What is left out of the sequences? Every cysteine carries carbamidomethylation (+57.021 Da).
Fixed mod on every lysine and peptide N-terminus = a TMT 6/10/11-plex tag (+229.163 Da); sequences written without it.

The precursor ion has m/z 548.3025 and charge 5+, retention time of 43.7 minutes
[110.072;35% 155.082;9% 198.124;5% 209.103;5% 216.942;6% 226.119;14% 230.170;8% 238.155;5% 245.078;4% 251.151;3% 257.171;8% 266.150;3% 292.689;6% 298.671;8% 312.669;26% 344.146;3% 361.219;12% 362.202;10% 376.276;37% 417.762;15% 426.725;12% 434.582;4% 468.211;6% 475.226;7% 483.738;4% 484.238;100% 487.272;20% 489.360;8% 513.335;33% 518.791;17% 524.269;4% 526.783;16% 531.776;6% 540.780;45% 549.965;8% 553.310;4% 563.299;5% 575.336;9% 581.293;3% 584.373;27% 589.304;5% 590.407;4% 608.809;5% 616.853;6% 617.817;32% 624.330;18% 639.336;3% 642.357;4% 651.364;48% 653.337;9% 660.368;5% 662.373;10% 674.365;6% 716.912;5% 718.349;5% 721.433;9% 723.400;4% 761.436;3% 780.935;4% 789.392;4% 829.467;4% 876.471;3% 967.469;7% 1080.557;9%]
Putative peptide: AADHVEDLPGALST(-h2o)LSDLHAHK
Est. probability: 80%
Other candidates: AADHVEDLPGALS(-h2o)TLSDLHAHK, probability 5%
Same sequence; the site is what is uncertain.
Peaks accounted for for the first candidate:
y1 376.276
y2 513.335
y2^2 257.171
y3 584.373
y3^2 292.689
y4 721.433
y4^2 361.219
y5^2 417.762
y7^2 518.791
y8^2 575.336
y9^2 616.853
y10^2 660.368
y11^2 716.912
y13^2 780.935
y14^2 829.467
y14^3 553.310
b3 487.272
b4 624.330
b4^2 312.669
b5 723.400
b5^2 362.202
b6^2 426.725
b7 967.469
b7^2 484.238
b8 1080.557
b8^2 540.780
b9^2 589.304
b10^2 617.817
b11^2 653.337
y10-H2O^2 651.364
b8-H2O^2 531.776
b10-H2O^2 608.809
internal PG 155.082
internal HA 209.103
internal PGA 226.119
internal ED 245.078
internal LH 251.151
internal VED 344.146
H immonium 110.072
cleaved tag 230.170

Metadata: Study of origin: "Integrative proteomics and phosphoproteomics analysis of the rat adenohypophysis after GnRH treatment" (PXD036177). The sample was obtained from Rattus norvegicus. Sample conditions: material: adenohypophysis; multiplexed conditions: negative control and GnRH (gonadorelin) treated. Peptides were produced with trypsin as the protease. Data were collected with HCD fragmentation on Q Exactive HF.